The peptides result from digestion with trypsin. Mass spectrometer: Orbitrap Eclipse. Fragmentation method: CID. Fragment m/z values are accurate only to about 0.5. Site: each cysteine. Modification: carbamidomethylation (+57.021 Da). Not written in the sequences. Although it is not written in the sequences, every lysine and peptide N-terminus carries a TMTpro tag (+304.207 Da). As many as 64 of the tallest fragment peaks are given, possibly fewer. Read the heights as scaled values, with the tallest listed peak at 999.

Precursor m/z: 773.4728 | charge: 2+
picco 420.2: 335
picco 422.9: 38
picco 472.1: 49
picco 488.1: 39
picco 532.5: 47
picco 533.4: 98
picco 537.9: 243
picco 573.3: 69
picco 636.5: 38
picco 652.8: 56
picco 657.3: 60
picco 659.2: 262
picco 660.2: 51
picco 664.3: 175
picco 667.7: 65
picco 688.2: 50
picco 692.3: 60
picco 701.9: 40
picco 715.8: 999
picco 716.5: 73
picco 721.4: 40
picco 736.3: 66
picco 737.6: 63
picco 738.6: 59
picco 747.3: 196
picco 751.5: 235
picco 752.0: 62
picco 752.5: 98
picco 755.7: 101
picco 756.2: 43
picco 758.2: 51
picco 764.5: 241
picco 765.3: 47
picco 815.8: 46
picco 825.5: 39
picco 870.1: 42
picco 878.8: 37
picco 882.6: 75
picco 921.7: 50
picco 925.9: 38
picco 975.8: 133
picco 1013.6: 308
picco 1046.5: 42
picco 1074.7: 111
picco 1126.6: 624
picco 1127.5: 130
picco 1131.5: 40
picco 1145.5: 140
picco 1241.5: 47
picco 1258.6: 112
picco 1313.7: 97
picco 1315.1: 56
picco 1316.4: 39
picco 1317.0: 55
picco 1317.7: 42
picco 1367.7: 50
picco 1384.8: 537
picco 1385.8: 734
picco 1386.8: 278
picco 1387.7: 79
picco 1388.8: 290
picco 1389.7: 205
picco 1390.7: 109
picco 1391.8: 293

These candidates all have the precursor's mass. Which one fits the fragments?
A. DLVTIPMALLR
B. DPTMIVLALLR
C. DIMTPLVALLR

Final answer: C, DIMTPLVALLR. A count of matched b and y ions gives 8 for A, 6 for B and 12 for C.

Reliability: almost certain, 99%
Labelled peaks: 472.1 y4 | 882.6 y8 | 1013.6 y9 | 1126.6 y10 | 420.2 b1 | 533.4 b2 | 664.3 b3 | 975.8 b6 | 1074.7 b7 | 1145.5 b8 | 1258.6 b9 | 747.3 b4-H2O | 636.5 a3